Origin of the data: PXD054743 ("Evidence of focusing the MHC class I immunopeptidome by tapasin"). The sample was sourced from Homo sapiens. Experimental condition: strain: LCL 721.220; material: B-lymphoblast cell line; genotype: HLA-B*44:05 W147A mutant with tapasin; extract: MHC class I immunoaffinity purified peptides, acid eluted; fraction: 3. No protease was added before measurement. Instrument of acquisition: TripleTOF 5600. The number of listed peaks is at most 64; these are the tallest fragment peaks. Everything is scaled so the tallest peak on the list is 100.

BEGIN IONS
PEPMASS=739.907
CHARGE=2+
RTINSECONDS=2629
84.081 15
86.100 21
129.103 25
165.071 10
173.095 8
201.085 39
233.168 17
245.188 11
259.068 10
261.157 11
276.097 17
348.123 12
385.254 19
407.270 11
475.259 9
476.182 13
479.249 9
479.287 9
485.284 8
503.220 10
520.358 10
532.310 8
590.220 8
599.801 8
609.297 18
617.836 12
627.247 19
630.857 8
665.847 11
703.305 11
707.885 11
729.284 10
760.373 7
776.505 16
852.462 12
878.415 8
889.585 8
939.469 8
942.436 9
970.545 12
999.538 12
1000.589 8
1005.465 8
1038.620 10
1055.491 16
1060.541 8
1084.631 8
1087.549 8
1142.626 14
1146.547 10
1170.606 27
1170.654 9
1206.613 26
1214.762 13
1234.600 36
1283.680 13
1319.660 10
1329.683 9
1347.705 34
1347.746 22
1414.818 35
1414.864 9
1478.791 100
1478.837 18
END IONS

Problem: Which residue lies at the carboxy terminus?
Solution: Leucine or isoleucine, written L/I.

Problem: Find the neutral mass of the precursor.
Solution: It is 1477.799 Da, since (m/z − 1.00728) × 2 gives that value.

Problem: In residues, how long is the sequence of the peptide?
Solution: It has 12 residues.

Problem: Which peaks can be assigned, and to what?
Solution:
- 84.081: immonium K-NH3
- 173.095: a2
- 201.085: b2
- 245.188: y2
- 348.123: b3
- 385.254: internal KQK
- 476.182: b4
- 503.220: internal M(+15.99)QNL
- 520.358: y4
- 590.220: b5
- 609.297: b10-NH3++
- 665.847: b11-NH3++
- 703.305: b6
- 776.505: y6
- 889.585: y7
- 942.436: b8-NH3
- 1087.549: b9
- 1206.613: a10
- 1234.600: b10
- 1329.683: b11-H2O
- 1347.705: b11
- 1478.791: prec

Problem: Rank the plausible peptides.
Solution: AEM(+15.99)QNLKQKFIL
Confidence: almost certain

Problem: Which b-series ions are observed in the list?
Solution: b2, b3, b4, b5, b6, b9, b10 and b11.

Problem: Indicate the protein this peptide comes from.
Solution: Hyaluronan mediated motility receptor (HMMR, O75330), residues 316 to 327.

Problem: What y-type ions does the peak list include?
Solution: y2, y4, y6 and y7.

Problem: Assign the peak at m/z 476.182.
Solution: Ion: b4. m/z: 476.182. Corresponds to the first 4 residues (AEMQ), charge 1+.